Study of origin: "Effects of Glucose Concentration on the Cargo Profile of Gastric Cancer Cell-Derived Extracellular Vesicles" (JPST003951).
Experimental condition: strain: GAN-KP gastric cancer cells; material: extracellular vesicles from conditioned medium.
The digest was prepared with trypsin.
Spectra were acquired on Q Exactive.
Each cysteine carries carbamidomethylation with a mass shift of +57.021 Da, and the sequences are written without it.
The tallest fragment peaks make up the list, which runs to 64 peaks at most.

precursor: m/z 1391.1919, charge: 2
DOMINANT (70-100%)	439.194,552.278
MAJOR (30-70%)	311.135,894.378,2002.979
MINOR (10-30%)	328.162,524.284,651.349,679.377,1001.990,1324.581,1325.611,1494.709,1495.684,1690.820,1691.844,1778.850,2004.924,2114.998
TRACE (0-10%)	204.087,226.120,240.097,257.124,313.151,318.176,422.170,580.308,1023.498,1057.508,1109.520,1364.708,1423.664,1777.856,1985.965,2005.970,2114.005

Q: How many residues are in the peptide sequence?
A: 26 amino acid residues.

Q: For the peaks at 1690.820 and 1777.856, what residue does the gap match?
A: A gap of 87.036 fits serine (S), residue mass 87.032.

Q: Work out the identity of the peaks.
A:
m/z 439.194: b4
m/z 552.278: b5
m/z 2002.979: y19
m/z 894.378: y8
m/z 311.135: b3
m/z 651.349: b6
m/z 1324.581: y12
m/z 524.284: a5
m/z 1001.990: y19++
m/z 328.162: int(AQQ)
m/z 1494.709: y14
m/z 1778.850: y17 isotope
m/z 1690.820: y16
m/z 2114.998: y20-NH3 isotope
m/z 2114.005: y20-NH3
m/z 318.176: y3
m/z 1985.965: y19-NH3
m/z 1057.508: y20-NH3++
m/z 1109.520: y10
m/z 313.151: int(PQS)
m/z 580.308: int(PQSPVA)
m/z 1777.856: y17
m/z 1423.664: y13
m/z 422.170: b4-NH3
m/z 257.124: int(QQ)
m/z 226.120: int(QP)

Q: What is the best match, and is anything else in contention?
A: [Gln->pyro-Glu]-QAQQIVQPQSPVAVSQSKPGCFDNGK
Match confidence: 99%

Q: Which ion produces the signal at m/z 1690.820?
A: For m/z 1690.820, the assignment is y16: the last 16 residues (PVAVSQSKPGCFDNGK), charge 1+.